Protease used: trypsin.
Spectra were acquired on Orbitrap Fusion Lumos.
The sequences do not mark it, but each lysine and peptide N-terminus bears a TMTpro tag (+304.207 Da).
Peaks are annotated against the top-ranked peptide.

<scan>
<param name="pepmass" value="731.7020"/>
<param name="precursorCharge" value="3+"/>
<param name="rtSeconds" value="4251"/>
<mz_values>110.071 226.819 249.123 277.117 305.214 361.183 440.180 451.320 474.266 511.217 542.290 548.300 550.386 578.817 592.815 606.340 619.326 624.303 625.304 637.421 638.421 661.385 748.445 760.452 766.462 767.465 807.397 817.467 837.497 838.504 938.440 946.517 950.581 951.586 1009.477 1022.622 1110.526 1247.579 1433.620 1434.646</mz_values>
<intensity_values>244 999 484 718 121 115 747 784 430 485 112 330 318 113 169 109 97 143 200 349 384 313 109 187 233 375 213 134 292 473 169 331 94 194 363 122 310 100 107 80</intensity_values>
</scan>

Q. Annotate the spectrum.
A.
- immonium H, 110.071
- cleaved tag, 305.214
- y3+, 361.183
- y4+, 474.266
- b8++, 542.290
- b3+, 548.300
- b9++, 592.815
- b10-H2O++, 619.326
- b4+, 661.385
- b5+, 760.452
- y7+, 807.397
- b6+, 817.467
- y8+, 938.440
- b7+, 946.517
- y9+, 1009.477
- y10+, 1110.526
- y11+, 1247.579

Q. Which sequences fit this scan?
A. AGDIVGEHTAMFADIGER (confidence 99%)

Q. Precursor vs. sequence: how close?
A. Calculated m/z 731.7025 implies an error of -0.7 ppm.

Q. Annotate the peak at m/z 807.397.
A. The peak at m/z 807.397 belongs to y7+, i.e. the last 7 residues (FADIGER), charge 1+.

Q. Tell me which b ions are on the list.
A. b3, b4, b5, b6, b7, b8 and b9.

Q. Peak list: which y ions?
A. y3, y4, y7, y8, y9, y10 and y11.